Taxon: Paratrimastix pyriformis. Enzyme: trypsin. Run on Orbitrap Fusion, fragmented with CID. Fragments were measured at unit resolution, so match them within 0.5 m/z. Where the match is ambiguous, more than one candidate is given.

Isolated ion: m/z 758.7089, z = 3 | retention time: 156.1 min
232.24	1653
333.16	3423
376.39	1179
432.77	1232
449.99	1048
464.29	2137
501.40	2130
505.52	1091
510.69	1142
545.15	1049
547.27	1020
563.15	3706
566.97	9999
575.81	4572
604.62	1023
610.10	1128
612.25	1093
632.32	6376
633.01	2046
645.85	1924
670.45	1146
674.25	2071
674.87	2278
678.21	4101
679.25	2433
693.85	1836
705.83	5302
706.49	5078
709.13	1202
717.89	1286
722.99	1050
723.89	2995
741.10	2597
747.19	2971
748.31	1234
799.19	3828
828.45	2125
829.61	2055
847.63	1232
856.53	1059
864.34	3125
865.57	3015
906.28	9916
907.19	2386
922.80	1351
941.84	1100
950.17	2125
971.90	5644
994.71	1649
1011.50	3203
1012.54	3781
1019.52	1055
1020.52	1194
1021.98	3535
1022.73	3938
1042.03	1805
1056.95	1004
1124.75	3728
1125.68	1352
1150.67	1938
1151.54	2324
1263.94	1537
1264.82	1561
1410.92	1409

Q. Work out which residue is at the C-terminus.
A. R (arginine).

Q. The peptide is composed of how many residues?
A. A total of 19 residues.

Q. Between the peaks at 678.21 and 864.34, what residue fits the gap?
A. The gap amounts to 186.13; the matching residue is tryptophan (W) at residue mass 186.08.

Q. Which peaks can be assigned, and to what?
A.
232.24,y2 +GR
333.16,y3 +T
464.29,y4 +M
563.15,y5 +V
678.21,y6 +D
864.34,y7 +W
1011.50,y8 +F
1124.75,y9 +I
706.49,y12²⁺ +SSI
547.27,b3 +(+229.16)-MVS
1150.67,b10
575.81,b10²⁺
632.32,b11²⁺ +I
705.83,b12²⁺ +F
799.19,b13²⁺ +W
856.53,b14²⁺ +D
906.28,b15²⁺ +V
971.90,b16²⁺ +M
1021.98,b17²⁺ +T
545.15,y5-H2O
1019.52,b9-H2O
566.97,b10-H2O²⁺
1125.68,y9 iso1

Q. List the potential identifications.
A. (+229.16)-MVSGSGDSSIIFWDVMTGR [99%]

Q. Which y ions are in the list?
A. y2, y3, y4, y5, y6, y7, y8, y9 and y12.

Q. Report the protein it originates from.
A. Serine-threonine kinase receptor-associated protein (PAPYR_8523, A0ABQ8UG32), residues 89 to 107.